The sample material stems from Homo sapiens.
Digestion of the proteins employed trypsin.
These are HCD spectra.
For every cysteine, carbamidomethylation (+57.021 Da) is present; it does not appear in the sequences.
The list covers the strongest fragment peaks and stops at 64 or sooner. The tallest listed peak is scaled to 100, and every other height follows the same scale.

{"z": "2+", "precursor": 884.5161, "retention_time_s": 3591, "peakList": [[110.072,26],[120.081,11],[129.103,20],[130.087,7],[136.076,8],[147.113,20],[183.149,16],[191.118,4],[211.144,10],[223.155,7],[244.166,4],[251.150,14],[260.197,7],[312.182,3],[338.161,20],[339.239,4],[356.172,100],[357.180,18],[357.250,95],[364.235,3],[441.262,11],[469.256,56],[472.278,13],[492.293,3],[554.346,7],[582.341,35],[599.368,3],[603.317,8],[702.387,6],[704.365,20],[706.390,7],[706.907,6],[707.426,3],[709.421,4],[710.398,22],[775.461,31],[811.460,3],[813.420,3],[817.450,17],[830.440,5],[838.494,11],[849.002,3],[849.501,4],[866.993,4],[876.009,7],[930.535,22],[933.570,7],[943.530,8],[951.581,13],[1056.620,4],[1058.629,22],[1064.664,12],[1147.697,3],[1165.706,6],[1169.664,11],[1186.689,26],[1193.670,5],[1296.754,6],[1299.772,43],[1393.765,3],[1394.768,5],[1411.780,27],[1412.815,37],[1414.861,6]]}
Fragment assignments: 110.072 Imm-H, 120.081 Imm-F, 129.103 y1-H2O, 130.087 y1-NH3, 147.113 y1, 183.149 int(PI-CO), 191.118 a2, 211.144 int(PI), 223.155 int(HL-CO), 251.150 int(HL), 260.197 y2, 338.161 b3-H2O, 339.239 y3-H2O, 356.172 b3, 357.250 y3, 364.235 int(HLL), 441.262 a4, 469.256 b4, 472.278 y4, 492.293 int(HLLQ), 554.346 a5, 582.341 b5, 603.317 y5, 704.365 y6, 706.390 b12^2, 710.398 b6, 775.461 y13^2, 811.460 b14^2, 817.450 y7, 838.494 b7, 849.002 y14^2, 849.501 y14^2 isotope, 876.009 precursor-NH3^2, 930.535 y8, 933.570 b8-H2O, 951.581 b8, 1058.629 y9, 1064.664 b9, 1147.697 b10-H2O, 1165.706 b10, 1169.664 y10-NH3, 1186.689 y10, 1296.754 b11, 1299.772 y11, 1393.765 b12-H2O, 1394.768 b12-H2O isotope, 1411.780 b12
Best match: AFHLLQKLLTMDPIK
P(correct): 0.99
Not ruled out: n/a
Intensity explained: 87% | Backbone bonds with an ion: 14 of 14 | Protein match: Cyclin-dependent kinase 8 (CDK8, P49336) | Protein's organism: Homo sapiens | Stretches of unproven order: none